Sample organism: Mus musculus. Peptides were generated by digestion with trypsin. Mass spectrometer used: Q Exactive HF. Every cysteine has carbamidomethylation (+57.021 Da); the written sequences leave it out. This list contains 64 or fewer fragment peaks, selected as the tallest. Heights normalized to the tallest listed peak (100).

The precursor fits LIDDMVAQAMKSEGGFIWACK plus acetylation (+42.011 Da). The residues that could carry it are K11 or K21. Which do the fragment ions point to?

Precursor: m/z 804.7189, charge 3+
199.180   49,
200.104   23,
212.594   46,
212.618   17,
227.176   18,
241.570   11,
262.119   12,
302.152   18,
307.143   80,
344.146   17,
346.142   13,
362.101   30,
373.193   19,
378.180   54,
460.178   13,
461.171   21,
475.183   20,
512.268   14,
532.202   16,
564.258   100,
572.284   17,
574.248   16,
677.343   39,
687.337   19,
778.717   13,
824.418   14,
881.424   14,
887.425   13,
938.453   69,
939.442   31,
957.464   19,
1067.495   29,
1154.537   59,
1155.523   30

The residue carrying it is K11: LIDDMVAQAMK(ac)SEGGFIWACK. ion(s): y(2) at 307.143, y(4) at 564.258 and y(8) at 938.453 | fits: K11 | does not fit: K21.

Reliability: 99%
Fragment ions: {"307.143": "y(2) +CK", "378.180": "y(3) +A", "564.258": "y(4) +W", "677.343": "y(5) +I", "824.418": "y(6) +F", "881.424": "y(7) +G", "938.453": "y(8) +G", "1067.495": "y(9) +E", "1154.537": "y(10) +S", "227.176": "b(2) +LI", "687.337": "b(6)", "957.464": "b(9) +AQA", "199.180": "a(2)", "200.104": "internal AQ", "262.119": "internal GGF", "302.152": "internal MK(ac)", "344.146": "internal IDD", "346.142": "internal DMV", "362.101": "internal DDM", "373.193": "internal AMK(ac)", "461.171": "internal DDMV", "475.183": "internal IDDM"}